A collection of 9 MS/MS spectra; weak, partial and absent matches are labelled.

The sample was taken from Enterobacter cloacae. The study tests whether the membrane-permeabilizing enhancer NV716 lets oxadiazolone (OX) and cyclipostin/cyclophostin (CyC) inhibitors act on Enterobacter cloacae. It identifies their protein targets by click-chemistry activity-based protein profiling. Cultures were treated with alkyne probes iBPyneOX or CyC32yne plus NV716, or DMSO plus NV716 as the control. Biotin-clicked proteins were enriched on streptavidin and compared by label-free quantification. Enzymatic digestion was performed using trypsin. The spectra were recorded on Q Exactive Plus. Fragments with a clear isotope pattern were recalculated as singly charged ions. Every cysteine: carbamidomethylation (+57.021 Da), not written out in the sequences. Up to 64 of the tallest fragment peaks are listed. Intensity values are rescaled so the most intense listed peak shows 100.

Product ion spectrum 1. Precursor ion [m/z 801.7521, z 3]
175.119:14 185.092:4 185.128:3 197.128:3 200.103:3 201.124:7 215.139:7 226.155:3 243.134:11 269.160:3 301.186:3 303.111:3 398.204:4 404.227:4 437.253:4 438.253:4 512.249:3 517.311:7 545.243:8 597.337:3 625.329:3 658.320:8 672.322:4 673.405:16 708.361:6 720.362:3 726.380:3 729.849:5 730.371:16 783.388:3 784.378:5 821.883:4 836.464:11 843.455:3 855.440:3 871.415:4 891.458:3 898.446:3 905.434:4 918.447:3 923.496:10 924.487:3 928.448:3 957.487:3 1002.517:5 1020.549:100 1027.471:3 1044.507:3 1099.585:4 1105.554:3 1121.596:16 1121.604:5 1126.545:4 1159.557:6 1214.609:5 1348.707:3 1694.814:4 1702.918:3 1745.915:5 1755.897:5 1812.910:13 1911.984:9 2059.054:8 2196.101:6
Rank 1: IELCAAPK[Carbamyl]EGGLTPSYGVLSAAR
Confidence in the match: 85%
Could also be: none of these, 15%
Fragment ions: 1020.549 [y10], 1121.596 [y11], 673.405 [y7], 175.119 [y1], 836.464 [y8], 243.134 [b2], 923.496 [y9], 658.320 [b6], 201.124 [internal LS], 215.139 [a2], 517.311 [y5], 1745.915 [y17], 398.204 [internal PK[Carbamyl]E], 185.092 [internal PS], 404.227 [y4], 303.111 [internal CAA], 625.329 [internal PK[Carbamyl]EGGL], 1348.707 [y14], 269.160 [internal PK[Carbamyl]], 512.249 [internal PK[Carbamyl]EGG]

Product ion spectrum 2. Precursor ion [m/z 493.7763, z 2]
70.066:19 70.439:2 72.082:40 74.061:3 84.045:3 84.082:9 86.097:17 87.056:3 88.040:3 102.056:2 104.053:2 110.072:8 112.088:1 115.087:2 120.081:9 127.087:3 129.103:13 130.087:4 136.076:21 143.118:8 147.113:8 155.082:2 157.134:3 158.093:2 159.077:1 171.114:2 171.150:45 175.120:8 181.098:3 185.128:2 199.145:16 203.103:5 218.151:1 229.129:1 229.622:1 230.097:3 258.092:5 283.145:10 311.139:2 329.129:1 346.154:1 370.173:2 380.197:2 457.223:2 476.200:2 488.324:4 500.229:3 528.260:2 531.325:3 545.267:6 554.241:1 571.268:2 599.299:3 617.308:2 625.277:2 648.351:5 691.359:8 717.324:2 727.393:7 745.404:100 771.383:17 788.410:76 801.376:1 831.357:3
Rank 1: VVPCAK[Carbamyl]AAK
Confidence in the match: 90%
Fragment ions: 788.410 [y7], 171.150 [a2], 72.082 [imm. V], 70.066 [imm. P], 771.383 [y7-NH3], 199.145 [b2], 129.103 [y1-H2O], 84.082 [imm. K-NH3], 147.113 [y1], 691.359 [y6], 258.092 [internal PC], 130.087 [y1-NH3], 531.325 [y5], 230.097 [internal PC-CO], 500.229 [internal PCAK[Carbamyl]], 571.268 [internal PCAK[Carbamyl]A], 218.151 [y2], 329.129 [internal PCA]

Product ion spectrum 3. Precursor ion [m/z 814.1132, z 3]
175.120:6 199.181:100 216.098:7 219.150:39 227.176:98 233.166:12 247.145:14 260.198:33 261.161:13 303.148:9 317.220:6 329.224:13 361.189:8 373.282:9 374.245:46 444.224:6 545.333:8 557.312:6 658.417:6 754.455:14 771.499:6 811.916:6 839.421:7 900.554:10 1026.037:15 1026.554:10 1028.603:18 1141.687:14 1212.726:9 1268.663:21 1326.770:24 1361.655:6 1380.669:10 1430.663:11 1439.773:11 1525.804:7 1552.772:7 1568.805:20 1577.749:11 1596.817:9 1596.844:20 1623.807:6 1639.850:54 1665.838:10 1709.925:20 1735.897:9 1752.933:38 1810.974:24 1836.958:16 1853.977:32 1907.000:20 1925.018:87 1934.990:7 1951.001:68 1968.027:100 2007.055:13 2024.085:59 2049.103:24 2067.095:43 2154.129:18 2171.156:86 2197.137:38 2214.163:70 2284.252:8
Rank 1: LLFVNTLAEK[Carbamyl]GADRDFSFIIK
Confidence in the match: 90%
Fragment ions: 199.181 [a2], 1968.027 [y17], 227.176 [b2], 2214.163 [y19], 1951.001 [y17-NH3], 1639.850 [y14], 374.245 [b3], 2067.095 [y18], 219.150 [internal FV-CO], 1752.933 [y15], 2197.137 [y19-NH3], 260.198 [y2], 1853.977 [y16], 1268.663 [y11], 1568.805 [y13], 1836.958 [y16-NH3], 247.145 [internal FV], 754.455 [y6], 261.161 [internal LF], 233.166 [internal LF-CO], 1439.773 [y12], 373.282 [y3], 1735.897 [y15-NH3], 361.189 [internal FVN], 216.098 [internal NT], 811.916 [y14-NH3 2+]

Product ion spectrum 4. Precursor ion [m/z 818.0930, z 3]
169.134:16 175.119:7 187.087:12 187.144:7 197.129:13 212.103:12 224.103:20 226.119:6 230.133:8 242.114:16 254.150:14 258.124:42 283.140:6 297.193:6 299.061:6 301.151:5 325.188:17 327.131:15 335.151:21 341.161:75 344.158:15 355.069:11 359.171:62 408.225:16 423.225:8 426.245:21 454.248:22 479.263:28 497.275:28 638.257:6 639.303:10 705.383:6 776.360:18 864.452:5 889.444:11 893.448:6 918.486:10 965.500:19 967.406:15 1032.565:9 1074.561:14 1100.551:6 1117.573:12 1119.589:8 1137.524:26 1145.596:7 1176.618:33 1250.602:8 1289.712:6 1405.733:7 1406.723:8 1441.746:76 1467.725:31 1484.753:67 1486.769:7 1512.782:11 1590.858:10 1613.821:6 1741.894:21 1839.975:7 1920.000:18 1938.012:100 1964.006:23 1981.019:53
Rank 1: no peptide assigned

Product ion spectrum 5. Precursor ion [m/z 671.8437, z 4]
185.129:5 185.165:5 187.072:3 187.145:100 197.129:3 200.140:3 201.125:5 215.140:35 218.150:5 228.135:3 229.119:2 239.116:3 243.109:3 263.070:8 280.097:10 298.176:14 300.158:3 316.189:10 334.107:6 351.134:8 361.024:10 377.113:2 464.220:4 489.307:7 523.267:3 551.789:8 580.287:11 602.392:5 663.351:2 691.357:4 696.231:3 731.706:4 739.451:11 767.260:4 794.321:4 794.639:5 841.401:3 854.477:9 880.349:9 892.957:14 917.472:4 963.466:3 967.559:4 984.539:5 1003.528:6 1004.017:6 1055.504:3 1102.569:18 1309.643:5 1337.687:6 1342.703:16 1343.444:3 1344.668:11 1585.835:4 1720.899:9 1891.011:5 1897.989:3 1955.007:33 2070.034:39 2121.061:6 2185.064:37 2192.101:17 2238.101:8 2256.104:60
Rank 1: TLTIADN[Deamidated]GIGM[Oxidation]NRDEVIDHLGTIAK
Confidence in the match: 95%
Fragment ions: 187.145 [a2], 2256.104 [y21], 2070.034 [y19], 2185.064 [y20], 215.140 [b2], 1955.007 [y18], 2192.101 [y21-CH4SO], 298.176 [b3-H2O], 892.957 [y16 2+], 739.451 [y7], 316.189 [b3], 854.477 [y8], 1720.899 [y16-CH4SO], 2238.101 [y21-H2O], 489.307 [y5], 2121.061 [y20-CH4SO], 1891.011 [y18-CH4SO], 602.392 [y6], 201.125 [y2-NH3], 218.150 [y2], 185.129 [internal IA], 967.559 [y9], 300.158 [internal IAD], 1897.989 [y17], 197.129 [b2-H2O], 187.072 [internal AD], 200.140 [y2-H2O], 228.135 [internal GIG], 229.119 [internal EV]

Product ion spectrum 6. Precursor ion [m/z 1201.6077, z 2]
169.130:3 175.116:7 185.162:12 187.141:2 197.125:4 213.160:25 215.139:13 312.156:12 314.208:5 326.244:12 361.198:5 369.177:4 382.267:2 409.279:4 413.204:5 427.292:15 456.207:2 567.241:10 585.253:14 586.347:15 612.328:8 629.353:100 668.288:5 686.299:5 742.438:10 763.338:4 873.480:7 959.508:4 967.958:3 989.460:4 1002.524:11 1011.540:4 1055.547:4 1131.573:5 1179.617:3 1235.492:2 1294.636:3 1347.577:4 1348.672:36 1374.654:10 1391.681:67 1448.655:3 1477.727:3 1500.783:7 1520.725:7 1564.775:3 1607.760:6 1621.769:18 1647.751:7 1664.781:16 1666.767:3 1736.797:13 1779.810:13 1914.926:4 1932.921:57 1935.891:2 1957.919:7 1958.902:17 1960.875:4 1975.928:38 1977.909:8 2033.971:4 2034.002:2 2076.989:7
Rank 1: LVITPVDGSEPYEEMIPK[Carbamyl]WR
Confidence in the match: 90%
Fragment ions: 629.353 [y4], 1391.681 [y10], 1975.928 [y16], 213.160 [b2], 1958.902 [y16-NH3], 1664.781 [y13], 427.292 [b4], 585.253 [internal PVDGSE], 215.139 [internal IT], 1779.810 [y14], 326.244 [b3], 312.156 [internal PVD], 1002.524 [y7], 742.438 [y5], 1374.654 [y10-NH3], 612.328 [y4-NH3], 873.480 [y6], 1520.725 [y11], 1647.751 [y13-NH3], 2076.989 [y17], 1957.919 [y16-H2O], 1607.760 [y12], 413.204 [internal TPVD], 1131.573 [y8], 314.208 [internal VIT], 361.198 [y2], 763.338 [internal PYEEMI], 369.177 [internal PVDG], 1011.540 [b10], 409.279 [b4-H2O], 1294.636 [y9], 456.207 [internal PVDGS]

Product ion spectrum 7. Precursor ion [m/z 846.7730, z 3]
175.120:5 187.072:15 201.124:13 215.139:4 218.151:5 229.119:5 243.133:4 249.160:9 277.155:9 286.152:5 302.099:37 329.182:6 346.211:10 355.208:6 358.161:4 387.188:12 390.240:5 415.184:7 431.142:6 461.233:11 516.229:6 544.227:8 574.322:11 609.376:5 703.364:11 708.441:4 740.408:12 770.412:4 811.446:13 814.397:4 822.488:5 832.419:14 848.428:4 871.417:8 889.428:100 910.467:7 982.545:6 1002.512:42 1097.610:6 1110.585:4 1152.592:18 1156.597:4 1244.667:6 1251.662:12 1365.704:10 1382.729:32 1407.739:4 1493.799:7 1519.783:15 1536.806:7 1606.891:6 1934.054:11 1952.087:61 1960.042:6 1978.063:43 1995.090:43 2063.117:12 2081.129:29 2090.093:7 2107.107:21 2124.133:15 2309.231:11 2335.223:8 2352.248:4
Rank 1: GEDIEPLRLEVNK[Carbamyl]LGEELDQAK
Confidence in the match: 90%
Fragment ions: 889.428 [y8], 1995.090 [y17], 1978.063 [y17-NH3], 1002.512 [y9], 302.099 [b3], 2107.107 [y18-NH3], 1152.592 [b10], 2124.133 [y18], 1519.783 [b13-NH3], 187.072 [b2], 201.124 [y2-NH3], 1251.662 [b11], 387.188 [a4], 461.233 [y4], 574.322 [y5], 703.364 [y6], 1365.704 [b12], 346.211 [y3], 544.227 [b5], 871.417 [y8-H2O], 2335.223 [y20-NH3], 910.467 [b8], 1536.806 [b13], 415.184 [b4], 329.182 [y3-NH3], 516.229 [a5], 609.376 [internal PLRLE], 229.119 [internal DI], 218.151 [y2], 286.152 [internal NK[Carbamyl]], 1156.597 [y10-NH3], 358.161 [internal EDI], 2352.248 [y20], 215.139 [internal IE-CO], 708.441 [internal PLRLEV], 243.133 [internal IE], 814.397 [y7-H2O]

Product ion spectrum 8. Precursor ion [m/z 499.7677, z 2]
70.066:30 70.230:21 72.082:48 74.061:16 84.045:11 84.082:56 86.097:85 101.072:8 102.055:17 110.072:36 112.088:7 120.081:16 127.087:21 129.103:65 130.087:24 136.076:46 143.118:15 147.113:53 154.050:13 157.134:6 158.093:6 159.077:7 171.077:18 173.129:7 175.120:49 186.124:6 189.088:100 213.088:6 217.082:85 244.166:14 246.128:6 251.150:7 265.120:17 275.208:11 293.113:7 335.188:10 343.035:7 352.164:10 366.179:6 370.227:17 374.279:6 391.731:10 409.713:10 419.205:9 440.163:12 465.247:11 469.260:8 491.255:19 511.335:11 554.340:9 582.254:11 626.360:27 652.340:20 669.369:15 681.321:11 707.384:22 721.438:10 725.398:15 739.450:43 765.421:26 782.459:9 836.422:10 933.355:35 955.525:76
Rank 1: SEIDHVK[Carbamyl]K
Confidence in the match: 60%
Could also be: [Carbamyl]-SEIDHVKK, 5%; none of these, 35%
Positional isomers that this scan does not fully resolve.
Fragment ions for the leading candidate: 189.088 [a2], 217.082 [b2], 86.097 [imm. L/I], 129.103 [y1-H2O], 84.082 [imm. K-NH3], 147.113 [y1], 72.082 [imm. V], 110.072 [imm. H], 765.421 [y6-NH3], 130.087 [y1-NH3], 652.340 [y5-NH3], 491.255 [parent-NH3 2+], 102.055 [imm. E], 669.369 [y5], 582.254 [b5], 84.045 [imm. E-H2O], 465.247 [internal IDHV], 681.321 [b6], 335.188 [y5 2+], 352.164 [internal DHV], 391.731 [y6 2+], 782.459 [y6], 554.340 [y4], 366.179 [internal IDH]

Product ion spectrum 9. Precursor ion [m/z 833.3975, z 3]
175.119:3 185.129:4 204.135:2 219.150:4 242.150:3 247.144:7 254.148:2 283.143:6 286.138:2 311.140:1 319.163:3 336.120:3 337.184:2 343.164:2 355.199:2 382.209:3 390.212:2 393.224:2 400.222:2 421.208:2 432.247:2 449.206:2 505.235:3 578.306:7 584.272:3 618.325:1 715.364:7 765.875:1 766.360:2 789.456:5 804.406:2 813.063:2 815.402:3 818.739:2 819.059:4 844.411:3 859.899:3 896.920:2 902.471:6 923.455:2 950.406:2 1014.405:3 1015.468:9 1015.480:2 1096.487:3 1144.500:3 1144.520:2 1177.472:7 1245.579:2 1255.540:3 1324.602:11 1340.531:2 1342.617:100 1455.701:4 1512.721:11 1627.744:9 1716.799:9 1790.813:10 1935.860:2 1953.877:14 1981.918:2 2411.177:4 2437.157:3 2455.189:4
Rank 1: LASTRYYDALPTEGNEHGQAFR selected as M+2
Confidence in the match: 90%
Fragment ions: 1342.617 [y12], 1324.602 [y12-H2O], 1015.468 [y9], 715.364 [y6], 578.306 [y5], 185.129 [b2], 1455.701 [y13], 844.411 [y7], 175.119 [y1], 1144.520 [y10], 355.199 [b4-H2O], 393.224 [y3], 254.148 [b3-H2O]